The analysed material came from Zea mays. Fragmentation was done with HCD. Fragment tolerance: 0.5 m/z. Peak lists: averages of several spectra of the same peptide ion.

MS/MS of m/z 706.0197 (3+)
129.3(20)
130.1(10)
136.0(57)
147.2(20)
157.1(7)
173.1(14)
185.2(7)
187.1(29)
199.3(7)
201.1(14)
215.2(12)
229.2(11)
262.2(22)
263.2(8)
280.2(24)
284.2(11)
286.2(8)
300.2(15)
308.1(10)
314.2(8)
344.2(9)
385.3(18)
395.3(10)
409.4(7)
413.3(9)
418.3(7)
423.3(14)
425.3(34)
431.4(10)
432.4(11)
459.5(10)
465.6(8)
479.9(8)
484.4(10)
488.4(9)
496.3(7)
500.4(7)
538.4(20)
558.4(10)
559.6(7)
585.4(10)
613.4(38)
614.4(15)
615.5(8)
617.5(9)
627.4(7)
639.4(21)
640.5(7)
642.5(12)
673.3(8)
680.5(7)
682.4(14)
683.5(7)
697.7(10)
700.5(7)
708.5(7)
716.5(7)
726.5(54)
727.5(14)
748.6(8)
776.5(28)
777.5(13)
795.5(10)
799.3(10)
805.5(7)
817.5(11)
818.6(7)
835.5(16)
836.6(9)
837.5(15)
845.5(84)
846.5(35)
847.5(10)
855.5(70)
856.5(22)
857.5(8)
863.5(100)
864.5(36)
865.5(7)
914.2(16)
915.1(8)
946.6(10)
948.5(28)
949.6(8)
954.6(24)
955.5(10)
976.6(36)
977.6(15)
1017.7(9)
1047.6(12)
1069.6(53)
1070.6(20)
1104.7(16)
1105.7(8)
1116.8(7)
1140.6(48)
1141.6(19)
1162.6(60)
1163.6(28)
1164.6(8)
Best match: LRDVEYSIADVESTLYDK
Confidence: 99%
Mods: none
Elemental formula: C93H146N22O34
Backbone bonds with an ion: 16 of 17
Stretches of unproven order: L1-R2
Ion assignments: 147.2 (y1); 262.2 (y2); 425.3 (y3); 538.4 (y4); 639.4 (y5); 726.5 (y6); 855.5 (y7); 954.6 (y8); 1069.6 (y9); 1140.6 (y10); 627.4 (y11^2+); 136.0 (b2^2+); 385.3 (b3); 484.4 (b4); 613.4 (b5); 776.5 (b6); 863.5 (b7); 432.4 (b7^2+); 976.6 (b8); 1047.6 (b9); 1162.6 (b10); 708.5 (y6-18); 845.5 (b7-18); 585.4 (a5); 835.5 (a7); 948.5 (a8); 837.5 (y7-18 or b15-18^2+); 614.4 (b5 13C); 640.5 (y5 13C); 727.5 (y6 13C); 777.5 (b6 13C); 856.5 (y7 13C); 864.5 (b7 13C); 955.5 (y8 13C); 977.6 (b8 13C); 1070.6 (y9 13C); 1141.6 (y10 13C); 1163.6 (b10 13C)